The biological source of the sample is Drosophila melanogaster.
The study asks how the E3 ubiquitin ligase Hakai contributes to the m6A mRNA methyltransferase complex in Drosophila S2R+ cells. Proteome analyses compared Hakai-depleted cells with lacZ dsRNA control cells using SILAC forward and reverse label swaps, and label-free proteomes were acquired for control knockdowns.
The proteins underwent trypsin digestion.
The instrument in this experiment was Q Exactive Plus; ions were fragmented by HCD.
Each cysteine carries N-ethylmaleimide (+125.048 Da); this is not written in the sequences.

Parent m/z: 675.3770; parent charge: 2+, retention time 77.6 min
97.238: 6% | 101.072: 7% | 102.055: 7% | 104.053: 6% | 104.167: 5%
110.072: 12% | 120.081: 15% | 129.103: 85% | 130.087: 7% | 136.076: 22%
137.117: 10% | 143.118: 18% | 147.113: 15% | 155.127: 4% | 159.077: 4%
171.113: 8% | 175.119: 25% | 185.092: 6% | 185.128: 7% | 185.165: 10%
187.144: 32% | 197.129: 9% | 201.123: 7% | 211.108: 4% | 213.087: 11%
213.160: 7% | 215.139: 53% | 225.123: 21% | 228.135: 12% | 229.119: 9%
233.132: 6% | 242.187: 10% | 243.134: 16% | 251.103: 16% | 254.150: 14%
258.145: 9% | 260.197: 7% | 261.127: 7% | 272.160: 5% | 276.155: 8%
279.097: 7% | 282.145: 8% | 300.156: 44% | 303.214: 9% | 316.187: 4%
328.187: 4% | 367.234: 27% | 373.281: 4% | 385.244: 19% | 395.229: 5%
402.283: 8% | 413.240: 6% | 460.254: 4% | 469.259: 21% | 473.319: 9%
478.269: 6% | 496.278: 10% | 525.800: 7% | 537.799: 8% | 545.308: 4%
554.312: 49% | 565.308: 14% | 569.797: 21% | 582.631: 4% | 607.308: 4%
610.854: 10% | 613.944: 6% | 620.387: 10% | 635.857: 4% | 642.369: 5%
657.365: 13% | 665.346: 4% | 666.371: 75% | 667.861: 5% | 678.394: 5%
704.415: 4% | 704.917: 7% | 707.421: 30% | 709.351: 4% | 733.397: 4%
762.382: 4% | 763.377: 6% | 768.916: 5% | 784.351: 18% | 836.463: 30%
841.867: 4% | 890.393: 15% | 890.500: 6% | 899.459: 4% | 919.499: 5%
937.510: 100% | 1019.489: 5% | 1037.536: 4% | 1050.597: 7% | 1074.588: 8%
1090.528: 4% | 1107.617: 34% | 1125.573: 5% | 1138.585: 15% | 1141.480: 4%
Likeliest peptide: ELGITESFAVKR, 0.99
Modifications: none
Error: +3.2 ppm
Protein: T-complex protein 1 subunit beta (CCT2, Q9W392)
Protein positions: 490-501
Precursor neutral mass: 1348.739 Da
Fragment matches: 175.119 = y1, 303.214 = y2, 402.283 = y3, 473.319 = y4, 620.387 = y5, 707.421 = y6, 836.463 = y7, 937.510 = y8, 469.259 = y8++, 1050.597 = y9, 525.800 = y9++, 1107.617 = y10, 554.312 = y10++, 610.854 = y11++, 243.134 = b2, 300.156 = b3, 413.240 = b4, 919.499 = y8-H2O, 460.254 = y8-H2O++, 545.308 = y10-H2O++, 225.123 = b2-H2O, 282.145 = b3-H2O, 395.229 = b4-H2O, 496.278 = b5-H2O, 102.055 = a1, 215.139 = a2, 272.160 = a3, 385.244 = a4, 666.371 = precursor-H2O++, 143.118 = internal LG-CO, 171.113 = internal LG, 120.081 = F immonium